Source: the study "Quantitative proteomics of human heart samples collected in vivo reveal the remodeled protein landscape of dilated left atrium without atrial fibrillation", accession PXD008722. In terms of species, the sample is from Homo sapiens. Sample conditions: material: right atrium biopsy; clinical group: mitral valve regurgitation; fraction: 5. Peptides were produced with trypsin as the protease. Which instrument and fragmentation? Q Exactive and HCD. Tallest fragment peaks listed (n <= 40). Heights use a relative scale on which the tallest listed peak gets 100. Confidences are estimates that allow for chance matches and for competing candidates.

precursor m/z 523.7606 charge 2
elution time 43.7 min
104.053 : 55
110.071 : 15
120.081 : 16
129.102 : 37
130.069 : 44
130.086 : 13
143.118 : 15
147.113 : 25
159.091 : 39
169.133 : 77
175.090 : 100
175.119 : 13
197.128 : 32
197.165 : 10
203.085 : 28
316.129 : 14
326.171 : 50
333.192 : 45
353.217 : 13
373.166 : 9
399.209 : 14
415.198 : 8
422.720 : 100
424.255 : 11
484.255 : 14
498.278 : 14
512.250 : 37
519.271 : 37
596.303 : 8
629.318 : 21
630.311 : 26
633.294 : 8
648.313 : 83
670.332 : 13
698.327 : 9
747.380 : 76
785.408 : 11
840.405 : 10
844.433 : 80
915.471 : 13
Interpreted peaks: 147.113 -> y1 +K, 333.192 -> y2 +W, 519.271 -> y3 +W, 648.313 -> y4 +E, 747.380 -> y5 +V, 844.433 -> y6 +P, 422.720 -> y6^2, 915.471 -> y7 +A, 203.085 -> b2 +MA, 399.209 -> b4 +PV, 129.102 -> y1-H2O, 130.086 -> y1-NH3, 175.090 -> a2, 169.133 -> int(PV-CO), 197.128 -> int(PV), 316.129 -> int(EW), 326.171 -> int(PVE), 373.166 -> int(WW), 415.198 -> int(VEW), 512.250 -> int(PVEW), 698.327 -> int(PVEWW), 104.053 -> imm M, 159.091 -> imm W
Sequence: MAPVEWWK, confident
Mods: none | Molecular formula: C51H71N11O11S | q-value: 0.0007 | Protein match: Obscurin (OBSCN, Q5VST9) | Species: Homo sapiens | Observed mass: 1045.507 Da